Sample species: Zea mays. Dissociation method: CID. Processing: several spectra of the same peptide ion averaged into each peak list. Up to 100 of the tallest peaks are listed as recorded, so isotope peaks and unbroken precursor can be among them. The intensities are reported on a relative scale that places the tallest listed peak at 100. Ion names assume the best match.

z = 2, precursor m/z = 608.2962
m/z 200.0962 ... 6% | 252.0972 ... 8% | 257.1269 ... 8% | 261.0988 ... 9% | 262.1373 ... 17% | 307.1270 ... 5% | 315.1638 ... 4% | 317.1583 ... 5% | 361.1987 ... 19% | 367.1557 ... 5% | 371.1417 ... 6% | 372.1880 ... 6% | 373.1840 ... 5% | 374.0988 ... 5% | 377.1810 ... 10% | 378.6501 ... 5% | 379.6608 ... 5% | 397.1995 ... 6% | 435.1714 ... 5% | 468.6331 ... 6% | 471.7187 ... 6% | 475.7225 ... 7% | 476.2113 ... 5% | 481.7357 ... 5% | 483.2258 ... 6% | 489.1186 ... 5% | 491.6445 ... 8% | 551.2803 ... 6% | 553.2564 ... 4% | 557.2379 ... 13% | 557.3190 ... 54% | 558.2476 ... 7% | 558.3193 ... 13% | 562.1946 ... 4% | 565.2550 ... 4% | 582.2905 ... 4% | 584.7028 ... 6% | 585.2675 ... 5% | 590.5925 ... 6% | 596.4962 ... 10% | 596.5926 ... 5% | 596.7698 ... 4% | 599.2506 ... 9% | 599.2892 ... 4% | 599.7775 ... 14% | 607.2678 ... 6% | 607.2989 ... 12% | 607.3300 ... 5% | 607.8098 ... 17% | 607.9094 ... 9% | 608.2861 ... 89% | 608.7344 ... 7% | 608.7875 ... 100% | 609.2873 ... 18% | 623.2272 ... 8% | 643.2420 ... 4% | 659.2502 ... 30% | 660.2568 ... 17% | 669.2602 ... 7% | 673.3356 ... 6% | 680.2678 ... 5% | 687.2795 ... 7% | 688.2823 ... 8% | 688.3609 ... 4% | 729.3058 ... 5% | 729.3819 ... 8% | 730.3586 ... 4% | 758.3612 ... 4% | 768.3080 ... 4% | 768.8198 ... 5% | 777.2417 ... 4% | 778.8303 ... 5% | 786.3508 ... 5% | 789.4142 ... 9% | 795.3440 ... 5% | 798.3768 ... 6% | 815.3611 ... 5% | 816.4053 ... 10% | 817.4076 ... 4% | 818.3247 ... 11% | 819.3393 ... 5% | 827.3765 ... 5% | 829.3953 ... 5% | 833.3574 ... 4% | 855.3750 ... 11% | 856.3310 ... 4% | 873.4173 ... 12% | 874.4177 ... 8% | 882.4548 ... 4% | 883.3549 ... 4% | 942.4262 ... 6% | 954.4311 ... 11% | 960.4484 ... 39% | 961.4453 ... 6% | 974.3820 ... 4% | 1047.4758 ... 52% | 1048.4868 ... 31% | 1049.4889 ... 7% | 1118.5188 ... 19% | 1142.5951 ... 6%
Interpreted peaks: 262.14: y2; 361.20: y3; 471.72: y10-H2O 2+; 557.32: y5; 558.32: y5 13C; 599.29: prec-H2O 2+; 599.78: prec-NH3 2+; 608.29: prec 2+; 608.79: prec 2+ 13C; 609.29: prec 2+ 13C2; 659.25: b8; 660.26: b8 13C; 729.38: y7; 798.38: y8-H2O; 816.41: y8; 817.41: y8 13C; 827.38: a10; 855.38: b10; 873.42: y9; 874.42: y9 13C; 942.43: y10-H2O; 954.43: b11; 960.45: y10; 961.45: y10 13C; 1047.48: y11; 1048.49: y11 13C; 1049.49: y11 13C2; 1118.52: y12
First choice: PASSGSGDPVVDK
Confidence: 99%
Formula: C50H82N14O21
Monoisotopic mass: 1214.5779 Da